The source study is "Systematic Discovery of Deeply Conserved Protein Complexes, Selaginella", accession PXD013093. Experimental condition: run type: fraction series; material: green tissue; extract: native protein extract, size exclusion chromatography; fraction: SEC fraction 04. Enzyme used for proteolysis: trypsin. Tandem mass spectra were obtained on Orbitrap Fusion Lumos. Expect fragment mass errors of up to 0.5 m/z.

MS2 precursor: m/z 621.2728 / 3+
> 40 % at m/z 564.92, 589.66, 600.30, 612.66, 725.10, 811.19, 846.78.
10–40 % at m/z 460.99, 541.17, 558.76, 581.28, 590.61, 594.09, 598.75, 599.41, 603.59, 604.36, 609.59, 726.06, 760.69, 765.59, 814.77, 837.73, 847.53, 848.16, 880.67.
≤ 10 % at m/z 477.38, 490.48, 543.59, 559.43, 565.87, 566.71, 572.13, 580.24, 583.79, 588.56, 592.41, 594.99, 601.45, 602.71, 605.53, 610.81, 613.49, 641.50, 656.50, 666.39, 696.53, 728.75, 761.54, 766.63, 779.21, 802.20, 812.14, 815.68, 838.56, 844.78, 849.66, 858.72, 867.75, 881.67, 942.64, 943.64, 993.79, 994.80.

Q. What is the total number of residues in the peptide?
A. A total of 17 residues.

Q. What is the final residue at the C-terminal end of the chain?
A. Lysine, symbol K.

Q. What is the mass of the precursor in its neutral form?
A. 1860.797 Da = 3 × (m/z − 1.00728).

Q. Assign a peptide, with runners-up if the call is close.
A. GIATAHDFESHDGM(+15.99)TEK (near certain)

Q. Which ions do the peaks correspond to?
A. y8 2+ at 460.99; y14 3+ at 541.17; y15 3+ at 564.92; y5 at 581.28; b11 2+ at 583.79; y10 2+ at 598.75; b12 2+ at 641.50; y11 2+ at 656.50; b7 at 666.39; y6 at 696.53; y12 2+ at 725.10; y13 2+ at 760.69; y14 2+ at 811.19; y15 2+ at 846.78; b16 2+ at 858.72

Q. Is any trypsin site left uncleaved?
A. None.

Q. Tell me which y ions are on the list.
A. y5, y6, y8, y10, y11, y12, y13, y14 and y15.

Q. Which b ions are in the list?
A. b7, b11, b12 and b16.

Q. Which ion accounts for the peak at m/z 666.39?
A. The ion at m/z 666.39 is b7, corresponding to the first 7 residues (GIATAHD), charge 1+.